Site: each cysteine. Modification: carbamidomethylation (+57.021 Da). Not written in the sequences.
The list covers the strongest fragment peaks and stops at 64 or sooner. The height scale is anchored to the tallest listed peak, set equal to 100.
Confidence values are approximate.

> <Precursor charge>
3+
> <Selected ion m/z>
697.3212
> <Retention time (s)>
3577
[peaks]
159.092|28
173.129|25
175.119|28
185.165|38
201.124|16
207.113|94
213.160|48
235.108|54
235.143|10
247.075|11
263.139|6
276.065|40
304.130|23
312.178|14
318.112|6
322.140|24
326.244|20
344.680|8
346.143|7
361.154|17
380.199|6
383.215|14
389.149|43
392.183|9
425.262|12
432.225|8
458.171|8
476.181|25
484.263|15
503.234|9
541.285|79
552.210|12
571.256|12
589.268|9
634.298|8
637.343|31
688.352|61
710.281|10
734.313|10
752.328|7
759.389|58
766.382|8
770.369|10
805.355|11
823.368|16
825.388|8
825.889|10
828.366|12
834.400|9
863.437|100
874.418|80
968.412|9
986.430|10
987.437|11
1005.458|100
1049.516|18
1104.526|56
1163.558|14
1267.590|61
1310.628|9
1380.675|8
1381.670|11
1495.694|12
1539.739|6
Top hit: YASLCDIYVMDAFGTAHR (confidence 99%)
PTMs: only the fixed ones
Formula: C92H136N24O28S2
Intensity explained: 72%
Backbone bonds with an ion: 16 of 17
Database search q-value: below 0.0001
Protein match: Phosphoglycerate kinase (pgk, Q7N7Z5)
Residues: 129-146
Protein's organism: Photorhabdus laumondii
Neutral mass: 2088.942 Da
Ions assigned:
1005.458,y9
207.113,a2
874.418,y8
541.285,y5
1267.590,y11
688.352,y6
759.389,y7
1104.526,y10
235.108,b2
389.149,internal-LCD
276.065,internal-CD
175.119,y1
173.129,internal-SL-28
476.181,internal-SLCD
322.140,b3
304.130,b3-18
361.154,internal-SLC
823.368,b7
201.124,internal-SL
484.263,y4
383.215,y3
312.178,y2
552.210,internal-CDIY
828.366,y14^2+
1495.694,y13
247.075,internal-MD
805.355,b7-18
987.437,b8 isotope
986.430,b8
235.143,internal-YV-28
710.281,b6
503.234,y9^2+
392.183,internal-DIY
968.412,b8-18
1380.675,y12
634.298,y11^2+
344.680,y6^2+
346.143,internal-VMD
318.112,internal-MDA
263.139,internal-YV
380.199,y7^2+
Likely also present: VLLVQGTAFNWPEPDHLR, charge 3, m/z 698.04; its peaks: b2 213.160, b3 326.244, y3 425.262, y5 637.343, y6 766.382, y7 863.437, y8 1049.516, y9 1163.558, y10 1310.628, y11 1381.670, y13 1539.739

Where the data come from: Taxonomy: Photorhabdus laumondii. enzyme=trypsin. Spectra were acquired on Q Exactive.